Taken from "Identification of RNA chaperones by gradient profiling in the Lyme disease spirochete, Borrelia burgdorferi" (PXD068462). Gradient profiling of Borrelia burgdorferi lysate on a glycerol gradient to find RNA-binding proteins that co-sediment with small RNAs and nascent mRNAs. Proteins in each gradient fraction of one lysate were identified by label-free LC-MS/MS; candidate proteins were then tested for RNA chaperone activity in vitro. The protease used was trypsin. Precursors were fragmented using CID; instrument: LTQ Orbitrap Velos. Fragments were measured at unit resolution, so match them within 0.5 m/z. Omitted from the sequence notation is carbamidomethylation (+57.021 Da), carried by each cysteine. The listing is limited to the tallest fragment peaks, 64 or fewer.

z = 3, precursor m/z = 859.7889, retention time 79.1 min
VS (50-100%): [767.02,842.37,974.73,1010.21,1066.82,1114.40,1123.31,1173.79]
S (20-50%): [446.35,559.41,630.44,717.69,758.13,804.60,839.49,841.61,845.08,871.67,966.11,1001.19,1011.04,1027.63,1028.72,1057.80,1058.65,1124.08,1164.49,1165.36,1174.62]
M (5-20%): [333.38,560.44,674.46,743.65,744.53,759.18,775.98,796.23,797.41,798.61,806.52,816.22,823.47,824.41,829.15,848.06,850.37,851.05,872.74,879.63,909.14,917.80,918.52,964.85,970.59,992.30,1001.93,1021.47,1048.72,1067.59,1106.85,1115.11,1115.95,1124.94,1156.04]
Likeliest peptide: IVSEFGKNESDTGSVGVQIALITGR
Probability: 0.90
Formula: C111H185N31O39
Precursor error: +0.1 ppm
Explained intensity: 46%
Cleavages seen: 8 of 24
Precursor neutral mass: 2576.345 Da
Residues whose order the peaks leave open: I1-V15, Q18-I19, G24-R25
Interpreted peaks: {"y3+": 333.38, "y4+": 446.35, "y5+": 559.41, "y5+ M+1": 560.44, "y6+": 630.44, "b15-H2O++": 767.02, "b15++": 775.98, "b16++": 804.60, "b17-H2O++": 845.08, "y8+": 871.67, "y8+ M+1": 872.74, "y18++ or b18-H2O++": 909.14, "y9+": 970.59, "b19++": 974.73, "b20++": 1010.21, "y10+": 1027.63, "b21++": 1066.82, "b22++": 1123.31, "b23++": 1173.79}